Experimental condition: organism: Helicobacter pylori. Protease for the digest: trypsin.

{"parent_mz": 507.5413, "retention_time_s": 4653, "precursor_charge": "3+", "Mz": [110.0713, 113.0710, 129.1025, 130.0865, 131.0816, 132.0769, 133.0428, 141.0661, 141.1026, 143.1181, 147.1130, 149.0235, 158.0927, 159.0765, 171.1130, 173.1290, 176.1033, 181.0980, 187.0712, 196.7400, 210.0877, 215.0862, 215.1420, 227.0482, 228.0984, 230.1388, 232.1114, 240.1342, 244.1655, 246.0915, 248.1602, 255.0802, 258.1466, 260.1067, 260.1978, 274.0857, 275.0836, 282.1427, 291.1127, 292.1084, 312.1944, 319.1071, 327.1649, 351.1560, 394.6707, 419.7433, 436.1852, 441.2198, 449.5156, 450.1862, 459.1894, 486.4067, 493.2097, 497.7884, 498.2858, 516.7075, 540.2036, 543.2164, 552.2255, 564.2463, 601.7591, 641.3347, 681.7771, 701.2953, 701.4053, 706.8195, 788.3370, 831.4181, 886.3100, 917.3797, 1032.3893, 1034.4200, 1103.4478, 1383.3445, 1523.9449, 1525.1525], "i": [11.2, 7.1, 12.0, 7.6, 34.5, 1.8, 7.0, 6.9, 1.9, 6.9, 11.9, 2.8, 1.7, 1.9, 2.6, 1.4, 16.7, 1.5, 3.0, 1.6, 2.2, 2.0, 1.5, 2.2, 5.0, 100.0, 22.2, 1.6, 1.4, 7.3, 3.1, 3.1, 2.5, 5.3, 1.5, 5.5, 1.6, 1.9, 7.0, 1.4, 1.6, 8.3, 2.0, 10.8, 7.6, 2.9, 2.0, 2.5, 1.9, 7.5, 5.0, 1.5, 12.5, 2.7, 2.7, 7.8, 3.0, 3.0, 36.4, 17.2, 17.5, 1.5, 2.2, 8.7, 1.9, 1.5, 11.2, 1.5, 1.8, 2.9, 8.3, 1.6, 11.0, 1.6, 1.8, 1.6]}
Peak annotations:
- y1, 147.1130
- y3, 436.1852
- y4, 493.2097
- y5, 564.2463
- y6(2+), 351.1560
- y7, 788.3370
- y7(2+), 394.6707
- y8, 917.3797
- y8(2+), 459.1894
- y9(2+), 516.7075
- y10, 1103.4478
- y10(2+), 552.2255
- y11(2+), 601.7591
- y12(2+), 681.7771
- b1, 159.0765
- b2, 319.1071
- b10(2+), 543.2164
- y1-H2O, 129.1025
- y1-NH3, 130.0865
- y2-H2O, 258.1466
- y8-H2O(2+), 450.1862
- a1, 131.0816
- a2, 291.1127
- int. VA-CO, 143.1181
- int. VA, 171.1130
- int. AD, 187.0712
- int. C(+57.02)V-CO, 232.1114
- int. C(+57.02)V, 260.1067
- immonium H, 110.0713
- immonium C(cam), 133.0428
Match: (+57.02)-TC(+57.02)VADESHAGC(+57.02)EK 80%
Observed mass: 1519.602 Da